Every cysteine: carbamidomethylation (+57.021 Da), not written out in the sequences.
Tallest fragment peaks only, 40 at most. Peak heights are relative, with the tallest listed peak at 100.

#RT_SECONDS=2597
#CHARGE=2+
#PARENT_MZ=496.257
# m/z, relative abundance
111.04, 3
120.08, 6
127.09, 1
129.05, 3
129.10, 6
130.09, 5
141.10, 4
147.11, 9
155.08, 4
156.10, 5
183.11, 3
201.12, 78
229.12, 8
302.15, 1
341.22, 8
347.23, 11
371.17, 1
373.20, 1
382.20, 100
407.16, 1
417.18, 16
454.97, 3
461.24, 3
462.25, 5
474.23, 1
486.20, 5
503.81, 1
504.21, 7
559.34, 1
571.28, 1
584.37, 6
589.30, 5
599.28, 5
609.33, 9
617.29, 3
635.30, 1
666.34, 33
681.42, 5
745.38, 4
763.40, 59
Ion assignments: 120.08 = imm. F, 127.09 = int. PG-CO, 129.10 = y1-H2O, 130.09 = y1-NH3, 147.11 = y1, 155.08 = int. PG, 201.12 = a2, 229.12 = b2, 302.15 = int. PGF, 347.23 = y3, 373.20 = y7-H2O^2, 382.20 = y7^2, 407.16 = int. GFDS, 417.18 = int. PGFD, 462.25 = y4, 504.21 = int. PGFDS, 609.33 = y5, 666.34 = y6, 745.38 = y7-H2O, 763.40 = y7
Peptide: N[Deamidated]IPGFDSIK (0.99)
Mods: deamidation on N1; Chemical formula: C45H70N10O15; Cleavages seen: 6 of 8; Protein: Protein kintoun (DNAAF2, Q9NVR5); Taxon: Homo sapiens

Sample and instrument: Biological source: Homo sapiens. Ions fragmented via HCD.